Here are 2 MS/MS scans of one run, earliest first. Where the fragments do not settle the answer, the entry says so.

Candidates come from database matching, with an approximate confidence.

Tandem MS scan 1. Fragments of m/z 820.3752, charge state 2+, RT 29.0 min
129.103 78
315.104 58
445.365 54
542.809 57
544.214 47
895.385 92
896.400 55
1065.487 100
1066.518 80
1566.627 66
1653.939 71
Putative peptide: ACGTELGLPDDMVYR
Certainty: weak, 55%
Other candidates: another sequence or form, weak, 45%
Fragment matches: 1065.49 y_9 | 895.39 y_7

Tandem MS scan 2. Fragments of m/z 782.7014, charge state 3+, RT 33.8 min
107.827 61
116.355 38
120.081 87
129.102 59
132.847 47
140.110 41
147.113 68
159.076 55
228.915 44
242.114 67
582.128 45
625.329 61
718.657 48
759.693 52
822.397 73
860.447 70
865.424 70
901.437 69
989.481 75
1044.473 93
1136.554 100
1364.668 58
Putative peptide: GTTGTQASFMDLFENDQEKVK
Certainty: strong, 90%
Fragment matches: 1136.55 y_9 | 120.08 immonium F | 989.48 y_8 | 860.45 y_7 | 147.11 y_1 | 242.11 b_3-18 | 625.33 y_10(2+) | 129.10 y_1-18 | 1364.67 y_11 | 159.08 b_2

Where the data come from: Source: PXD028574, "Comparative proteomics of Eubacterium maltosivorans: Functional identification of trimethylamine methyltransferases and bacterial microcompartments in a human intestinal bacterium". Sample organism: Eubacterium maltosivorans. Sample conditions: material: cells; medium: basal medium with 2.5 g/L peptone and 2.5 g/L yeast extract; time: late exponential phase. For digestion, trypsin was used. The measurements used Orbitrap Exploris 480 as the mass spectrometer and HCD for fragmentation.